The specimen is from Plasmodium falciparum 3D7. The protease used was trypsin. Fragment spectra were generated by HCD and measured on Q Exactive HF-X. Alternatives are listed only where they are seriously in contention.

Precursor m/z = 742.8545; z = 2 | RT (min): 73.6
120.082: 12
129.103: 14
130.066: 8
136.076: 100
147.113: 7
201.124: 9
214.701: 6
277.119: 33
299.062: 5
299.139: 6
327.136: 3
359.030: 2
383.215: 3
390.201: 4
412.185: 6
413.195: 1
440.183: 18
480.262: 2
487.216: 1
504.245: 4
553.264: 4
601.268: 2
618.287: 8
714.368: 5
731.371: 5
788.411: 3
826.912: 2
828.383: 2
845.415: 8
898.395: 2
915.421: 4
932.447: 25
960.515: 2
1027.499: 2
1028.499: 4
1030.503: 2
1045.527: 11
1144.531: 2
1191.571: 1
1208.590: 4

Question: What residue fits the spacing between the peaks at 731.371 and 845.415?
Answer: The residue mass of asparagine (N) is 114.043, which matches the gap of 114.044.

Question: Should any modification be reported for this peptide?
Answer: Yes, it is modified: acetylation on the N-terminus.

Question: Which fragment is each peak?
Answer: y(1) +K = 147.113, y(3) +NE = 390.201, y(4) +N = 504.245, y(5) +N = 618.287, y(6) +L = 731.371, y(7) +N = 845.415, y(8) +S = 932.447, y(9) +L = 1045.527, y(10) +Y = 1208.590, b(2) +(+42.01)-AY = 277.119, b(3) +Y = 440.183, b(4) +L = 553.264, y(1)-H2O = 129.103, y(4)-NH3 = 487.216, y(7)-NH3 = 828.383, y(8)-NH3 = 915.421, y(9)-NH3 = 1028.499, y(10)-NH3 = 1191.571, a(3) = 412.185, internal-LS = 201.124, internal-YY-CO = 299.139, internal-YY = 327.136, Imm-Y = 136.076

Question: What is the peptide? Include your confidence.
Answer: (+42.01)-AYYLSNLNNNEK
Reliability: 99%